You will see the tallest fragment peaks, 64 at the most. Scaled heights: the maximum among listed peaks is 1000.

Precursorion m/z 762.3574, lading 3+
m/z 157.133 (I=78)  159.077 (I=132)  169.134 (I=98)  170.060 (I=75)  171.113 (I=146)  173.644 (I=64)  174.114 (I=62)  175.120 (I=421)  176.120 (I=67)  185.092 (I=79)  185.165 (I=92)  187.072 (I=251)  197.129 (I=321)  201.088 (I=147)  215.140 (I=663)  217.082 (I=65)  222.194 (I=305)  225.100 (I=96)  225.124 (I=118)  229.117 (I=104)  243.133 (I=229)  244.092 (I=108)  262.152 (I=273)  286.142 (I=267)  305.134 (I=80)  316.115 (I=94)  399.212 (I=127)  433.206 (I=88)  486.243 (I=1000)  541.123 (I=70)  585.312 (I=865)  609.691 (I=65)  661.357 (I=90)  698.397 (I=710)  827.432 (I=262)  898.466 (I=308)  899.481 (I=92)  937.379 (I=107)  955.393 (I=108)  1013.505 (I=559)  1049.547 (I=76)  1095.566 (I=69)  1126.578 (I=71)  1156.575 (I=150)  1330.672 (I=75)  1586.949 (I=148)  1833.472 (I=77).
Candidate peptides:
* EIETHC[+57.0215]ANFGLDAELVSHSR (prob. 0.99)
Molecular formula: C96H149N29O34S | Theoretical neutral mass: 2284.0542 Da | Precursor mass error: -1.7 ppm | Cleavages seen: 12 of 19 | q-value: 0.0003 | Protein: Elongation factor 3 (SMACR_03040, A0A8S8ZNZ7) | Taxon: Sordaria macrospora | Observed mass: 2284.050 Da | Order not fixed by the main ion series: E1-I2, E3-N8, F9-G10
Fragment ions:
ion	m/z
y4	486.243
y5	585.312
y6	698.397
a2	215.140
y9	1013.505
y1	175.120
y8	898.466
y2	262.152
GLD internal	286.142
y7	827.432
DA internal	187.072
b2	243.133
AE internal	201.088
GL internal	171.113
DA-CO internal	159.077
y3	399.212
b2-H2O	225.124
b8	955.393
b8-H2O	937.379
LD internal	229.117
SH internal	225.100
DAE internal	316.115
FGLD internal	433.206
y12	1330.672
y10	1126.578

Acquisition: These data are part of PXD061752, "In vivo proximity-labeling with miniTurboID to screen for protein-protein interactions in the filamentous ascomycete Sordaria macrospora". Biological source: Sordaria macrospora. Experimental condition: material: mycelium, biotin affinity-enriched proteins; medium: Biomalt maize medium. enzyme=trypsin. The instrument used was Q Exactive HF. Processing: isotope clusters collapsed and converted to charge 1; other peaks left as measured.